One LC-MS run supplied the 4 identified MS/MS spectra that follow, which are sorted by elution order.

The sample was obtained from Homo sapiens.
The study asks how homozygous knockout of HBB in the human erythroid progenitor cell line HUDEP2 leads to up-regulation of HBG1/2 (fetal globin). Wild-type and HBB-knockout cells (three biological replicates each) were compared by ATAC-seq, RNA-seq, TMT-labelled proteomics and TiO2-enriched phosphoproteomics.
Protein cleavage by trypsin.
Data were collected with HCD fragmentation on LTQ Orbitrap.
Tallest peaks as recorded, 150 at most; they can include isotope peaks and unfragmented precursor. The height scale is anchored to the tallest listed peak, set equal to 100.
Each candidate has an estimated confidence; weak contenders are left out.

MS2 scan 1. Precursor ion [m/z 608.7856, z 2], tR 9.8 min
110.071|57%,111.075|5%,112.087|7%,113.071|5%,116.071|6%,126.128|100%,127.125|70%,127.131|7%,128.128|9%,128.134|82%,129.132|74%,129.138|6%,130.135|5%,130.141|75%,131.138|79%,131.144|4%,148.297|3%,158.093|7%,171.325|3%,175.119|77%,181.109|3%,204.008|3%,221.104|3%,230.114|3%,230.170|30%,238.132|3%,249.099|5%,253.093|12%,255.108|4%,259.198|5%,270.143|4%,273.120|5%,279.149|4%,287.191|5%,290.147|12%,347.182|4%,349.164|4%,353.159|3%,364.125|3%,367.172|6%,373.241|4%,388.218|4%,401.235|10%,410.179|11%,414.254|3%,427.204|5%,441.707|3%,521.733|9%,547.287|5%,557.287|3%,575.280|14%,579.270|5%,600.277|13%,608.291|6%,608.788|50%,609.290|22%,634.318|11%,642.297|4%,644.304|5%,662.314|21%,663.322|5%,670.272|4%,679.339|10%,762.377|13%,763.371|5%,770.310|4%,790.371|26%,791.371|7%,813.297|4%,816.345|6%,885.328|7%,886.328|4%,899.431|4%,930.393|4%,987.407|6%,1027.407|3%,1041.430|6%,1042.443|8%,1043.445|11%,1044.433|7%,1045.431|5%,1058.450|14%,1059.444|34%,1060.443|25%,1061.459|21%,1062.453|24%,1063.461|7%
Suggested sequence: [+229.1629]-GNC[+71.0371]SQHDR
Assignment confidence: 0.90
Protein's organism: Homo sapiens
Fragment ions: 175.12 is y1 +R, 290.15 is y2 +D, 427.20 is y3 +H, 642.30 is y5 +SQ, 816.35 is y6 +C[+71.0371], 930.39 is y7 +N, 287.19 is b1 +[+229.1629]-G, 401.24 is b2 +N, 575.28 is b3 +C[+71.0371], 662.31 is b4 +S, 790.37 is b5 +Q, 521.73 is b7^2 +HD, 158.09 is y1-NH3, 273.12 is y2-NH3, 410.18 is y3-NH3, 644.30 is b4-H2O, 259.20 is a1, 373.24 is a2, 547.29 is a3, 634.32 is a4, 762.38 is a5, 600.28 is precursor-NH3^2, 608.79 is precursor^2, 253.09 is internal HD, 353.16 is internal SQH, 110.07 is immonium H, 112.09 is immonium R-NH3, 230.17 is cleaved tag, 126.13 is reporter ion, 127.13 is reporter ion, 127.13 is reporter ion, 128.13 is reporter ion, 128.13 is reporter ion, 129.13 is reporter ion, 129.14 is reporter ion, 130.14 is reporter ion, 130.14 is reporter ion, 131.14 is reporter ion, 131.14 is reporter ion, 111.08 is immonium H iso1, 609.29 is precursor^2 iso1, 663.32 is b4 iso1, 791.37 is b5 iso1

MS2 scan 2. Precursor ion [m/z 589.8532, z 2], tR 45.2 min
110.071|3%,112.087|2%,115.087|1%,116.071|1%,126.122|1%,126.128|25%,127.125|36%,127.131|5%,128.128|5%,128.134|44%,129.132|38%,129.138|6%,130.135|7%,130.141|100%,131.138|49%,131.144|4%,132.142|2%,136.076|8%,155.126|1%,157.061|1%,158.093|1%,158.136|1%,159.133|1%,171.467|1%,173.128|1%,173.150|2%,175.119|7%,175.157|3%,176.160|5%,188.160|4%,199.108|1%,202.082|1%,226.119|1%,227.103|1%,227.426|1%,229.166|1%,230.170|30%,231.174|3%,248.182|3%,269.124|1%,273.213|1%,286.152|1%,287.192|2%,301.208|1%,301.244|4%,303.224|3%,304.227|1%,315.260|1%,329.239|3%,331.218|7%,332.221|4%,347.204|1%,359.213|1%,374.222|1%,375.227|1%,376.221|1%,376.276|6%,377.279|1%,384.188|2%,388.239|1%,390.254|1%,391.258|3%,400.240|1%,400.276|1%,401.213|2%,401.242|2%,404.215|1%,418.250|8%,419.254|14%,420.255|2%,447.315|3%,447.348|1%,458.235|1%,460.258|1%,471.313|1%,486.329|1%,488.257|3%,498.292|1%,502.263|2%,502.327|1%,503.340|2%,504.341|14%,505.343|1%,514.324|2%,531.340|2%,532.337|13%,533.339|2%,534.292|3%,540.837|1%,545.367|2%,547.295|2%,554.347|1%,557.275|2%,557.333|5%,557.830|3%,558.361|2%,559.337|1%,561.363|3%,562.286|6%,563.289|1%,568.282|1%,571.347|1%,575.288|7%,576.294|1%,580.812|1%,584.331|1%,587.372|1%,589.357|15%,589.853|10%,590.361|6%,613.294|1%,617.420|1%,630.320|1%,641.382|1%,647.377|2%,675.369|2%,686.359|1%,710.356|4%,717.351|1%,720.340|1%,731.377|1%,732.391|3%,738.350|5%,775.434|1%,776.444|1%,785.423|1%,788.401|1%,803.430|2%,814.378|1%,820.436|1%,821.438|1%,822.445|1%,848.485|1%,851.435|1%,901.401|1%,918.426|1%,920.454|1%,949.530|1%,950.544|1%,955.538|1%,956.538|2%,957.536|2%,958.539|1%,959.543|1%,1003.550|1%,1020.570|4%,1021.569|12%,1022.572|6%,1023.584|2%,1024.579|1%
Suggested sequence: [+229.1629]-TGC[+71.0371]IGAK[+229.1629]
Assignment confidence: 0.90
Protein's organism: Homo sapiens
Fragment ions: 376.28 is y1 +K[+229.1629], 447.32 is y2 +A, 617.42 is y4 +IG, 848.49 is y6 +GC[+71.0371], 331.22 is b1 +[+229.1629]-T, 388.24 is b2 +G, 562.29 is b3 +C[+71.0371], 675.37 is b4 +I, 732.39 is b5 +G, 803.43 is b6 +A, 785.42 is b6-H2O, 303.22 is a1, 534.29 is a3, 647.38 is a4, 775.43 is a6, 589.85 is precursor^2, 230.17 is cleaved tag, 126.12 is reporter ion, 126.13 is reporter ion, 127.13 is reporter ion, 127.13 is reporter ion, 128.13 is reporter ion, 128.13 is reporter ion, 129.13 is reporter ion, 129.14 is reporter ion, 130.14 is reporter ion, 130.14 is reporter ion, 131.14 is reporter ion, 131.14 is reporter ion, 132.14 is reporter ion iso1, 231.17 is cleaved tag iso1, 304.23 is a1 iso1, 377.28 is y1 iso1, 563.29 is b3 iso1, 776.44 is a6 iso1

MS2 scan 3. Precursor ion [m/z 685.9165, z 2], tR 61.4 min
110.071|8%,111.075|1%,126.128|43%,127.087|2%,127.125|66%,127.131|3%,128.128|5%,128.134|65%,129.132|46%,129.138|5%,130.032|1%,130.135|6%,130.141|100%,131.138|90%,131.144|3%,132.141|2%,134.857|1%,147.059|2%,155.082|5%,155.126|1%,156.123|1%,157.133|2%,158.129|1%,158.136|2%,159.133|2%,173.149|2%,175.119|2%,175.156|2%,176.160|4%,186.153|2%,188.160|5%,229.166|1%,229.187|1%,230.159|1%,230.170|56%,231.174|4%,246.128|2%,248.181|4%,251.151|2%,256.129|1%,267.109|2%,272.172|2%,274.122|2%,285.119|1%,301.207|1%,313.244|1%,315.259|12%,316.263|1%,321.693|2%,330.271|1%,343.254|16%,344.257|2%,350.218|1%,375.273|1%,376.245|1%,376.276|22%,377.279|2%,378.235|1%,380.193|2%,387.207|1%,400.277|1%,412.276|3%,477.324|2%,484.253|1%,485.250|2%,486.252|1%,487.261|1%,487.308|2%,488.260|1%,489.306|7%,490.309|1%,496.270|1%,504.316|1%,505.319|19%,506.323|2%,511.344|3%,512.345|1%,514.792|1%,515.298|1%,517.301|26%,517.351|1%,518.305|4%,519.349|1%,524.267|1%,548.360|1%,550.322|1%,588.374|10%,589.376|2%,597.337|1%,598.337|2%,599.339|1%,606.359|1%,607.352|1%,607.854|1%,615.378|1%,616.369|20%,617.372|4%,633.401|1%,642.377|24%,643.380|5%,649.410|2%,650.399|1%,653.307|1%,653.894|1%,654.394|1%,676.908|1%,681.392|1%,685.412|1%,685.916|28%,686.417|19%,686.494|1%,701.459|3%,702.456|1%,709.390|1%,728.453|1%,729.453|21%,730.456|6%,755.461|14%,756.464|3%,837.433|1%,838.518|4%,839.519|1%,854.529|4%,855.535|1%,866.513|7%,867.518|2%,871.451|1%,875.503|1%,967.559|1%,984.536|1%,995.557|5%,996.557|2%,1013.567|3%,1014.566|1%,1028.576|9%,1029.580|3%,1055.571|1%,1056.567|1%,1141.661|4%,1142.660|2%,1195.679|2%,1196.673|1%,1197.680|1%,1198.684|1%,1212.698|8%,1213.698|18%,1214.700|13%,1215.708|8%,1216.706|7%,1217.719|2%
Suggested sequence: [+229.1629]-LC[+71.0371]VLHEK[+229.1629]
Assignment confidence: 0.90
Fragment ions: 376.28 is y1 +K[+229.1629], 505.32 is y2 +E, 642.38 is y3 +H, 755.46 is y4 +L, 378.24 is y4^2, 854.53 is y5 +V, 1028.58 is y6 +C[+71.0371], 514.79 is y6^2, 343.25 is b1 +[+229.1629]-L, 517.30 is b2 +C[+71.0371], 616.37 is b3 +V, 729.45 is b4 +L, 866.51 is b5 +H, 995.56 is b6 +E, 487.31 is y2-H2O, 315.26 is a1, 489.31 is a2, 588.37 is a3, 701.46 is a4, 838.52 is a5, 967.56 is a6, 676.91 is precursor-H2O^2, 685.92 is precursor^2, 246.13 is internal C[+71.0371]V-CO, 251.15 is internal LH, 267.11 is internal HE, 274.12 is internal C[+71.0371]V, 350.22 is internal VLH, 380.19 is internal LHE, 387.21 is internal C[+71.0371]VL, 524.27 is internal C[+71.0371]VLH, 110.07 is immonium H, 230.17 is cleaved tag, 126.13 is reporter ion, 127.13 is reporter ion, 127.13 is reporter ion, 128.13 is reporter ion, 128.13 is reporter ion, 129.13 is reporter ion, 129.14 is reporter ion, 130.14 is reporter ion, 130.14 is reporter ion, 131.14 is reporter ion, 131.14 is reporter ion, 111.08 is immonium H iso1, 132.14 is reporter ion iso1, 231.17 is cleaved tag iso1, 316.26 is a1 iso1, 344.26 is b1 iso1, 377.28 is y1 iso1, 490.31 is a2 iso1, 506.32 is y2 iso1, 515.30 is y6^2 iso1, 518.31 is b2 iso1, 589.38 is a3 iso1, 617.37 is b3 iso1, 643.38 is y3 iso1, 686.42 is precursor^2 iso1, 702.46 is a4 iso1, 730.46 is b4 iso1, 756.46 is y4 iso1, 839.52 is a5 iso1, 855.54 is y5 iso1, 867.52 is b5 iso1, 996.56 is b6 iso1, 1029.58 is y6 iso1

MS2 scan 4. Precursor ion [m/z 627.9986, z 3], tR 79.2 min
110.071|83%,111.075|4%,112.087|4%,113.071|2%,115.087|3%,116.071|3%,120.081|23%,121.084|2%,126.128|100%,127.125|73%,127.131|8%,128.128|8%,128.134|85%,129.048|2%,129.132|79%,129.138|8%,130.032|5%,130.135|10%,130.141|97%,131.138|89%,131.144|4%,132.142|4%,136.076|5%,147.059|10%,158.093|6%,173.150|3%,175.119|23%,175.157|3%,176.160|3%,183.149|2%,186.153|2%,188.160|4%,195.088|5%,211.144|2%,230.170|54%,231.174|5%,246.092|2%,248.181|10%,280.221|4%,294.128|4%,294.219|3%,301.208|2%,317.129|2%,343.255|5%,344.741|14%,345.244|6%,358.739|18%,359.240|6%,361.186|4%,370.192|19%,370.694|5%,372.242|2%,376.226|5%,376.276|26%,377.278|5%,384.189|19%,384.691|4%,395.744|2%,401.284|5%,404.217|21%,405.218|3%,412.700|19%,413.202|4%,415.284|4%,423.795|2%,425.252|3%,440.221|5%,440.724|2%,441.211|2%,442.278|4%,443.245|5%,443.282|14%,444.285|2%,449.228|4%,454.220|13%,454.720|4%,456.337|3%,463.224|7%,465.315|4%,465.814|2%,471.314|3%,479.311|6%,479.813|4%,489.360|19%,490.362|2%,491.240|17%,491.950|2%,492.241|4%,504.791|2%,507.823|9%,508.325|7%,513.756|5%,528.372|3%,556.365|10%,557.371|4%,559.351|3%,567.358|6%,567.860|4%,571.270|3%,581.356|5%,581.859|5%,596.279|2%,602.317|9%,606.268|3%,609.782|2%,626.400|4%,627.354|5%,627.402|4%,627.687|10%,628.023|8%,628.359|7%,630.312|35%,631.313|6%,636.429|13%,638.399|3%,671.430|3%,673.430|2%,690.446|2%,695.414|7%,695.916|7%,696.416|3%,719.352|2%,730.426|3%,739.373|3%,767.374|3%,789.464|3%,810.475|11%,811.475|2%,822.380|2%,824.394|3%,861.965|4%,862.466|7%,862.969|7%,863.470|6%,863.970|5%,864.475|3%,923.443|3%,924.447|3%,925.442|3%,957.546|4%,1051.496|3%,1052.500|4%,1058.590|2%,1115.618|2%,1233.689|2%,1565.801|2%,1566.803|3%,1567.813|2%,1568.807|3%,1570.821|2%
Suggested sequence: [+229.1629]-C[+71.0371]PEHGTFC[+71.0371]FLK[+229.1629]
Assignment confidence: 0.90
Protein's organism: Homo sapiens
Fragment ions: 376.28 is y1 +K[+229.1629], 489.36 is y2 +L, 636.43 is y3 +F, 810.48 is y4 +C[+71.0371], 957.55 is y5 +F, 1058.59 is y6 +T, 1115.62 is y7 +G, 404.22 is b1 +[+229.1629]-C[+71.0371], 630.31 is b3 +PE, 767.37 is b4 +H, 384.19 is b4^2, 824.39 is b5 +G, 412.70 is b5^2, 463.22 is b6^2 +T, 454.22 is b6-H2O^2, 376.23 is a1, 602.32 is a3, 739.37 is a4, 195.09 is internal HG, 110.07 is immonium H, 120.08 is immonium F, 230.17 is cleaved tag, 126.13 is reporter ion, 127.13 is reporter ion, 127.13 is reporter ion, 128.13 is reporter ion, 128.13 is reporter ion, 129.13 is reporter ion, 129.14 is reporter ion, 130.14 is reporter ion, 130.14 is reporter ion, 131.14 is reporter ion, 131.14 is reporter ion, 111.08 is immonium H iso1, 121.08 is immonium F iso1, 132.14 is reporter ion iso1, 231.17 is cleaved tag iso1, 377.28 is y1 iso1, 384.69 is b4^2 iso1, 405.22 is b1 iso1, 413.20 is b5^2 iso1, 454.72 is b6-H2O^2 iso1, 490.36 is y2 iso1, 631.31 is b3 iso1, 811.48 is y4 iso1